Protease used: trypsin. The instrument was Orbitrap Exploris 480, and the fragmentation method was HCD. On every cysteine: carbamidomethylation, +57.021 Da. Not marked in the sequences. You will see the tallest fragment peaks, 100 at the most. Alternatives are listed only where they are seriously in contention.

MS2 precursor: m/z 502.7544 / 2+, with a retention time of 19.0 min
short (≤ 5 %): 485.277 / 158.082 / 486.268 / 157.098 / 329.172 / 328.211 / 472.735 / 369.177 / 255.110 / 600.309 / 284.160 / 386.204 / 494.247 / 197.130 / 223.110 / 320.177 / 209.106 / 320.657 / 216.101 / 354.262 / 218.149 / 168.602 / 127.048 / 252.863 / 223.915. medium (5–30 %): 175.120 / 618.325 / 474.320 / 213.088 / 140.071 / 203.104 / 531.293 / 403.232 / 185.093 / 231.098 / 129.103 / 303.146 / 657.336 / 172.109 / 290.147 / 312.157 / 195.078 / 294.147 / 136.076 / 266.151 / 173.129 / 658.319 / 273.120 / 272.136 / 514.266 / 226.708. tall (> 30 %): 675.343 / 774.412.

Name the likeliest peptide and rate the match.
ETVGSQLDR - 0.99

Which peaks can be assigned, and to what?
{"y1": 175.120, "y2": 290.147, "y3": 403.232, "y4": 531.293, "y4++": 266.151, "y5": 618.325, "y6": 675.343, "y7": 774.412, "b2": 231.098, "y2-H2O": 272.136, "y2-NH3": 273.120, "y3-NH3": 386.204, "y4-NH3": 514.266, "y5-H2O": 600.309, "y6-H2O": 657.336, "y6-NH3": 658.319, "y6-H2O++": 329.172, "b2-H2O": 213.088, "b3-H2O": 312.157, "b4-H2O": 369.177, "a2": 203.104, "prec-NH3++": 494.247, "internal-VG-CO": 129.103, "internal-VG": 157.098, "internal-SQ": 216.101}